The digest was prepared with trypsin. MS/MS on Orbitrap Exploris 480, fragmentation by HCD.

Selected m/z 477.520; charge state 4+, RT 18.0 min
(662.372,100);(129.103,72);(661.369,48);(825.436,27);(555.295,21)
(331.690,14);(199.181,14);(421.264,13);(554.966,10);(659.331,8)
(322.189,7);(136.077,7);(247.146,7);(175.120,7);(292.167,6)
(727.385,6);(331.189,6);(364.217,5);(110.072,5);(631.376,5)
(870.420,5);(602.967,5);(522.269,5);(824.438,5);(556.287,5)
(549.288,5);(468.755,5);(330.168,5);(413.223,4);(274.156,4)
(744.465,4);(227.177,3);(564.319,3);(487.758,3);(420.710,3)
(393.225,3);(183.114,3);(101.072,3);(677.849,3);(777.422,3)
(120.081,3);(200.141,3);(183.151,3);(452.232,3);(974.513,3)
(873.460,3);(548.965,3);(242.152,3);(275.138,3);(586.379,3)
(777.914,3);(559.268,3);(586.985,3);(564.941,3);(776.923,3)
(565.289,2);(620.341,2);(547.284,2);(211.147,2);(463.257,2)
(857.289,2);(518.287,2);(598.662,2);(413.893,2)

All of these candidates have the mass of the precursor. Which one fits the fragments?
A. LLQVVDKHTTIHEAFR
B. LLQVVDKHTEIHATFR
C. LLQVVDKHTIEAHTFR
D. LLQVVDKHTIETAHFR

LLQVVDKHTTIHEAFR, option A. Count the b and y ions that match: 19 for A, 15 for B, 15 for C and 15 for D.

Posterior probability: 99%
Ions assigned: y1 at 175.12; y2 at 322.19; y3 at 393.23; y4 at 522.27; y5 at 659.33; y5^2 at 330.17; y7 at 873.46; y8 at 974.51; y8^2 at 487.76; y9^2 at 556.29; y10^2 at 620.34; y10^3 at 413.89; y11^2 at 677.85; y11^3 at 452.23; y12^2 at 727.39; y13^2 at 776.92; y13^3 at 518.29; y15^3 at 598.66; b2 at 227.18; y9-18^2 at 547.28; a2 at 199.18; imm Q at 101.07; imm H at 110.07; imm F at 120.08; y13^2 13C at 777.42